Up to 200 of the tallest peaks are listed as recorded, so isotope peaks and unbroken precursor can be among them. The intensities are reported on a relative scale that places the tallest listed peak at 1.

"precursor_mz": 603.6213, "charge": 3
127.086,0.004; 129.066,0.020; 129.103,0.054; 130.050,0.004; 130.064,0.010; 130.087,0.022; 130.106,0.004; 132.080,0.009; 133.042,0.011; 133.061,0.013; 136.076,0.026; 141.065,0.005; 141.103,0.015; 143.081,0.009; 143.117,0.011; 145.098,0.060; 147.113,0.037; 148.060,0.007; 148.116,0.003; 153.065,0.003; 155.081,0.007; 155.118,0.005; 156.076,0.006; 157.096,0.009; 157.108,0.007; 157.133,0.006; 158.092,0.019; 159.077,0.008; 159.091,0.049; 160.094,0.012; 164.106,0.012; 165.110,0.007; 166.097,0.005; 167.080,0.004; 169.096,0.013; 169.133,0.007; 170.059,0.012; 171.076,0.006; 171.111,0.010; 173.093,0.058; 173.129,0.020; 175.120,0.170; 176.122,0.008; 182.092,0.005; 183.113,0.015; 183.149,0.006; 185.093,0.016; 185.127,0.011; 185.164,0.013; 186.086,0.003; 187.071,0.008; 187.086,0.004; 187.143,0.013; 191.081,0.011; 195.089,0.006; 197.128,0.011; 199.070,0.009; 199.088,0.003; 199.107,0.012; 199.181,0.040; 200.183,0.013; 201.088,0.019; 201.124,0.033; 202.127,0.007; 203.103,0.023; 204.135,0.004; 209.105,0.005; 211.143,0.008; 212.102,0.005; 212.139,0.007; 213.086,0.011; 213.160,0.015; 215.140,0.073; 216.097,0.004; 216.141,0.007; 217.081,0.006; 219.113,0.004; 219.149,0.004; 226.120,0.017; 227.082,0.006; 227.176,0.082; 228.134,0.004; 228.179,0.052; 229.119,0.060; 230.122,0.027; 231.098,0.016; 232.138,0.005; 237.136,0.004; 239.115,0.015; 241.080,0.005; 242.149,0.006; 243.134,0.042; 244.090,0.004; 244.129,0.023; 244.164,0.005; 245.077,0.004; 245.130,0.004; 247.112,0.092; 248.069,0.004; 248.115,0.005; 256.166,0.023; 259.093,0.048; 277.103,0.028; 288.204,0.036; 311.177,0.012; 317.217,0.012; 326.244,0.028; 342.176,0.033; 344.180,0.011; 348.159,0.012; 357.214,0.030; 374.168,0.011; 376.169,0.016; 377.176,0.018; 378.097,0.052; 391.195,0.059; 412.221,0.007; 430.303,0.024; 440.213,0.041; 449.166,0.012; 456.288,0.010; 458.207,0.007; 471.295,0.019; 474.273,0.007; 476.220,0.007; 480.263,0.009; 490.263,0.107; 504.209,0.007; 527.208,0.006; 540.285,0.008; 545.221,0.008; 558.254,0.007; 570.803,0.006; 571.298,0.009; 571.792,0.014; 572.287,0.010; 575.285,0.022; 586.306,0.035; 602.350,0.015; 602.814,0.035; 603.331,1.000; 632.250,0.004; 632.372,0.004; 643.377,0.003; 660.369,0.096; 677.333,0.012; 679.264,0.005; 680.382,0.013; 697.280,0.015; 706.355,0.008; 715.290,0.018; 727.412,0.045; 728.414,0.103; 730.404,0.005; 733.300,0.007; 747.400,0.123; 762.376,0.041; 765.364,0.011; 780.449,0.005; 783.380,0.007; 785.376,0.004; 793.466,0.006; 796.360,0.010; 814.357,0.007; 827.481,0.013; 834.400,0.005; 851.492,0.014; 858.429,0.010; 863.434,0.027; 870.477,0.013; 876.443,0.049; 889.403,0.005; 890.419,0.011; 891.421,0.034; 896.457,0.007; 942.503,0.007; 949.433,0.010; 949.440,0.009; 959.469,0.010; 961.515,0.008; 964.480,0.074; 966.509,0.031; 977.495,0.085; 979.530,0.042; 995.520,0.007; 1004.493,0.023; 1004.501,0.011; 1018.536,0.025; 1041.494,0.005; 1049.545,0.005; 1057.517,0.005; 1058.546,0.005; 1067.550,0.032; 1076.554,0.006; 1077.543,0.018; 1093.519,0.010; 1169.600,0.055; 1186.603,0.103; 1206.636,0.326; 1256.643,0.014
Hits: {"TAAEGDSTVTESGIVTDR": "almost certain, 99%"}
Mods: none
Chemical formula: C72H121N21O33
Theoretical neutral mass: 1807.8436 Da
Mass error: -0.8 ppm
Cleavages seen: 12 of 17
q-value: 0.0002
Protein's organism: Streptomyces rimosus
Measured neutral mass: 1807.842 Da
Order not fixed by the main ion series: T1-A2, E4-D6, G13-I14, T16-D17
Peak identities: 145.098 (a2), 155.081 (b2-H2O), 157.108 (y1-H2O), 158.092 (y1-NH3), 173.093 (b2), 175.120 (y1), 176.122 (y1 iso1), 226.120 (b3-H2O), 244.129 (b3), 245.130 (b3 iso1), 357.214 (internal SGIV), 374.168 (y3-NH3), 391.195 (y3), 490.263 (y4), 527.208 (b6-H2O), 545.221 (b6), 632.250 (b7), 660.369 (y6), 715.290 (b8-H2O), 733.300 (b8), 747.400 (y7), 814.357 (b9-H2O), 858.429 (y8-H2O), 876.443 (y8), 977.495 (y9), 1058.546 (y10-H2O), 1076.554 (y10)

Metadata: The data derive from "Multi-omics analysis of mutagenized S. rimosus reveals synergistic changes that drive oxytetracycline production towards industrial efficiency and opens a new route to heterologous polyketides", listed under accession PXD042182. The sample material stems from Streptomyces rimosus subsp. rimosus. Experimental condition: material: cells. Digestion of the proteins employed trypsin. Acquisition was done on Q Exactive HF. Charge deconvolution was applied to those fragments whose charge was readable.